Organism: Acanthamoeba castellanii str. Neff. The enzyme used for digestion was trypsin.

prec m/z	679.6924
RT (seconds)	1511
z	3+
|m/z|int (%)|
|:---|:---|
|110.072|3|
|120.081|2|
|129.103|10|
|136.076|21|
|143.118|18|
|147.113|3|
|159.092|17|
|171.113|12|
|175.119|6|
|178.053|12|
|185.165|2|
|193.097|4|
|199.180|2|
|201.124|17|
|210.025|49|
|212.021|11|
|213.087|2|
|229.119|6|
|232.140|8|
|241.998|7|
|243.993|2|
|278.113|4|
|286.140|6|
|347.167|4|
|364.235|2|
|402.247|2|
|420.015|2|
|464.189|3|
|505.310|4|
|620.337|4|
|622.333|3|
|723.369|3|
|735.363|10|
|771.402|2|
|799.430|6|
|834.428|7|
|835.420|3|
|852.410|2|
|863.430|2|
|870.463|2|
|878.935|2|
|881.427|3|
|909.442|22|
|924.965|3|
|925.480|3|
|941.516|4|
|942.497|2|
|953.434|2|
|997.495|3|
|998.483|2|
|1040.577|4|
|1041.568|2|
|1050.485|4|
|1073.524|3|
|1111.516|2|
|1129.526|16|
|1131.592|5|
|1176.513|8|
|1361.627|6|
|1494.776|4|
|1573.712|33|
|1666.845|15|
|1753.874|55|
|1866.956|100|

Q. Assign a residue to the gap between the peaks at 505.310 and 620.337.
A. The peaks are 115.027 apart, matching aspartate (D) with residue mass 115.027.

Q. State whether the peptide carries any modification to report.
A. No, nothing to report.

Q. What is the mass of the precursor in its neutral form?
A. The neutral mass is 2036.055 Da, from (m/z − 1.00728) × 3.

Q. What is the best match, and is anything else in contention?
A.
1. AVLSGDRIEVYVDDTTKR | 0.99

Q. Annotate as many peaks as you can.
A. Y immonium (136.08), a_2 (143.12), b_2 (171.11), y_1 (175.12), internal-LS (201.12), internal-EV (229.12), y_4 (505.31), y_5 (620.34), y_6 (735.36), y_7 (834.43), y_8 (997.50), b_10 (1040.58), y_14 (1666.85), y_15 (1753.87), y_16 (1866.96)

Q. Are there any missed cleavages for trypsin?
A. The missed-cleavage count is 2, with no cut after R7 and K17.

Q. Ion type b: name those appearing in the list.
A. b2 and b10.